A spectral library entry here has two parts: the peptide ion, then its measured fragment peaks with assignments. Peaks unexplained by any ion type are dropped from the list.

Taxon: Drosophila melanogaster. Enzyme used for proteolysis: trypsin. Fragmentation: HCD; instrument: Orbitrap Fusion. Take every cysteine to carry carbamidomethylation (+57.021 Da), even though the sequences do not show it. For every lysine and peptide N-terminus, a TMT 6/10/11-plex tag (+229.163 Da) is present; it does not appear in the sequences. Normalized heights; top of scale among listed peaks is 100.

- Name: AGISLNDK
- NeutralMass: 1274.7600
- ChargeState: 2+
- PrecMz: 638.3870
Ion m/z & Abundance & Annotation \\
201.123 & 3 & IS internal \\
230.169 & 100 & intact tag \\
273.212 & 18 & a1 \\
301.206 & 22 & b1 \\
358.228 & 24 & b2 \\
376.275 & 63 & y1 \\
443.317 & 20 & a3 \\
471.312 & 22 & b3 \\
491.301 & 10 & y2 \\
530.352 & 6 & a4 \\
540.332 & 4 & b4-H2O \\
558.344 & 23 & b4 \\
605.346 & 20 & y3 \\
629.381 & 4 & precursor-H2O^2+ \\
629.873 & 4 & precursor-NH3^2+ \\
643.432 & 5 & a5 \\
671.427 & 12 & b5 \\
718.430 & 8 & y4 \\
785.469 & 8 & b6 \\
805.461 & 27 & y5 \\
900.497 & 28 & b7 \\
975.563 & 15 & y7 \\
//
ID confidence: almost certain

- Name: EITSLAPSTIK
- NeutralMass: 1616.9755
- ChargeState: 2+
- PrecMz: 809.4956
Ion m/z & Abundance & Annotation \\
230.169 & 53 & intact tag \\
268.129 & 6 & PST-H2O internal \\
284.160 & 4 & ITS-H2O internal \\
286.139 & 4 & PST internal \\
302.170 & 2 & ITS internal \\
331.217 & 21 & a1 \\
359.212 & 62 & b1 \\
373.208 & 2 & TSLA internal \\
376.275 & 43 & y1 \\
399.223 & 2 & PSTI internal \\
444.301 & 14 & a2 \\
472.296 & 29 & b2 \\
489.359 & 15 & y2 \\
545.350 & 3 & a3 \\
555.334 & 3 & b3-H2O \\
572.396 & 2 & y3-H2O \\
573.344 & 27 & b3 \\
590.407 & 12 & y3 \\
632.381 & 8 & a4 \\
642.365 & 17 & b4-H2O \\
660.376 & 58 & b4 \\
677.439 & 8 & y4 \\
745.465 & 19 & a5 \\
755.449 & 19 & b5-H2O \\
756.483 & 5 & y5-H2O \\
773.459 & 50 & b5 \\
774.492 & 100 & y5 \\
800.489 & 6 & precursor-H2O^2+ \\
816.502 & 5 & a6 \\
826.487 & 3 & b6-H2O \\
827.519 & 2 & y6-H2O \\
844.497 & 64 & b6 \\
845.530 & 35 & y6 \\
958.613 & 10 & y7 \\
1028.581 & 4 & b8 \\
1045.644 & 14 & y8 \\
1101.637 & 2 & a9 \\
1111.618 & 4 & b9-H2O \\
1129.629 & 5 & b9 \\
1146.692 & 16 & y9 \\
1224.703 & 2 & b10-H2O \\
1242.711 & 3 & b10 \\
1259.776 & 8 & y10 \\
//
ID confidence: almost certain

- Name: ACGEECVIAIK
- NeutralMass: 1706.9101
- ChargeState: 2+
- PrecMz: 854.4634
Ion m/z & Abundance & Annotation \\
133.043 & 7 & immonium C(cam) \\
230.169 & 100 & intact tag \\
273.211 & 22 & a1 \\
301.207 & 31 & b1 \\
347.101 & 7 & CGE internal \\
359.248 & 3 & y1-NH3 \\
373.190 & 3 & CVI internal \\
376.275 & 78 & y1 \\
389.148 & 4 & ECV internal \\
433.242 & 12 & a2 \\
444.226 & 3 & CVIA internal \\
461.238 & 16 & b2 \\
476.144 & 5 & CGEE internal \\
489.359 & 44 & y2 \\
518.258 & 8 & b3 \\
560.397 & 62 & y3 \\
619.307 & 16 & a4 \\
647.301 & 32 & b4 \\
673.480 & 35 & y4 \\
748.349 & 12 & a5 \\
772.548 & 10 & y5 \\
776.344 & 39 & b5 \\
845.456 & 5 & precursor-H2O^2+ \\
908.379 & 28 & a6 \\
932.581 & 16 & y6 \\
936.375 & 85 & b6 \\
1007.449 & 30 & a7 \\
1017.428 & 3 & b7-H2O \\
1035.443 & 82 & b7 \\
1061.620 & 9 & y7 \\
1120.534 & 11 & a8 \\
1148.526 & 64 & b8 \\
1190.666 & 3 & y8 \\
1191.567 & 5 & a9 \\
1219.562 & 67 & b9 \\
1247.686 & 9 & y9 \\
1304.652 & 3 & a10 \\
1332.644 & 22 & b10 \\
1407.716 & 13 & y10 \\
//
ID confidence: almost certain

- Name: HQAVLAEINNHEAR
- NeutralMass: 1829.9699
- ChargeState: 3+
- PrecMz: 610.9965
Ion m/z & Abundance & Annotation \\
110.071 & 49 & immonium H \\
175.119 & 35 & y1 \\
230.170 & 83 & intact tag \\
246.155 & 27 & y2 \\
248.147 & 97 & b2^2+ \\
283.665 & 100 & b3^2+ \\
333.199 & 61 & b4^2+ \\
367.229 & 46 & b1 \\
375.198 & 14 & y3 \\
389.742 & 13 & b5^2+ \\
495.196 & 7 & NNHE internal \\
495.286 & 26 & b2 \\
512.258 & 18 & y4 \\
538.329 & 9 & a3 \\
566.324 & 85 & b3 \\
626.300 & 22 & y5 \\
665.392 & 70 & b4 \\
723.319 & 10 & y6-NH3 \\
740.340 & 46 & y6 \\
778.476 & 22 & b5 \\
849.515 & 11 & b6 \\
853.426 & 25 & y7 \\
978.556 & 17 & b7 \\
982.465 & 18 & y8 \\
1036.486 & 7 & y9-NH3 \\
1053.508 & 37 & y9 \\
1166.591 & 22 & y10 \\
//
ID confidence: almost certain